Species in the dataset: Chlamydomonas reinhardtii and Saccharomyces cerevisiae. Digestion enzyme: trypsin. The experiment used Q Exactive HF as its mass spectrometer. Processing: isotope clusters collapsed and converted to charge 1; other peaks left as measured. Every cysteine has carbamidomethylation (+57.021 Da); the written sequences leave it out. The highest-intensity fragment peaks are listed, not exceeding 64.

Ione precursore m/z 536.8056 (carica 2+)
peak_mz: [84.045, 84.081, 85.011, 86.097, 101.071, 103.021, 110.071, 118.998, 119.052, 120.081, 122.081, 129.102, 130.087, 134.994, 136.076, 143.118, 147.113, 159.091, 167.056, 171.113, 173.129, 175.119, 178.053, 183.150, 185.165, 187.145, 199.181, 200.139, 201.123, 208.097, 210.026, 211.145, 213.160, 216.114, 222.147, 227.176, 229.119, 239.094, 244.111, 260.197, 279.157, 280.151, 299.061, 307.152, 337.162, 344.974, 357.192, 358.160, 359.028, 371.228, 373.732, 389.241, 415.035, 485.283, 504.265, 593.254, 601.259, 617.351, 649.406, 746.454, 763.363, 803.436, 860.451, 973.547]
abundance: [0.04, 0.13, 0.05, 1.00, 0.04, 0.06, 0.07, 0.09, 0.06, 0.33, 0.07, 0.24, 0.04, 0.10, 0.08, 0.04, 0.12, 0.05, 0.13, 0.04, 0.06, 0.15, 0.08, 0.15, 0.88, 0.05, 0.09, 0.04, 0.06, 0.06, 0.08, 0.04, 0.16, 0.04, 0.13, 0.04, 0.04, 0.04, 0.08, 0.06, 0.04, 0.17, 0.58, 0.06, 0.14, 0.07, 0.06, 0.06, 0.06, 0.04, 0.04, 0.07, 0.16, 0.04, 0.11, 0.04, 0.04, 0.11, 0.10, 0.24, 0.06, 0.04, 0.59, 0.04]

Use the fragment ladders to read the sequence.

The neutral mass is 1071.597 Da for the 2+ precursor at m/z 536.8056.

The y series goes from the C-terminus, and its starting value is water plus a proton (19.018):
y1 147.113: +128.095 = K
y2 260.197: +113.084 = L/I
y3 389.241: +129.044 = E
y4 504.265: +115.024 = D
y5 617.351: +113.086 = L/I
y6 803.436: +186.085 = W
y7 860.451: +57.015 = G
Interval from the last y ion to the full peptide (MH+): 212.15 = possibly L/I + V (order not shown)

Reading, N- to C-terminus: {212.15}GWLDELK (unresolved stretches are given as masses). L is written for L/I.

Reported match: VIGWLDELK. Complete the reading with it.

212.15 Da is VI, whose residues add up to 212.152.
Calculated mass 1071.596 Da; observed 1071.597 Da.

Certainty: 99%
Annotated peaks:
86.097: imm L/I
185.165: a2
860.451: y7
129.102: y1-H2O
213.160: b2
84.081: imm K-NH3
147.113: y1
504.265: y4
617.351: y5
244.111: internal GW
389.241: y3
358.160: internal LDE
201.123: internal LD-CO
357.192: internal IGW
260.197: y2
159.091: imm W
371.228: y3-H2O
803.436: y6
84.045: imm E-H2O
143.118: internal IG-CO
229.119: internal LD
216.114: internal GW-CO
171.113: internal IG
130.087: y1-NH3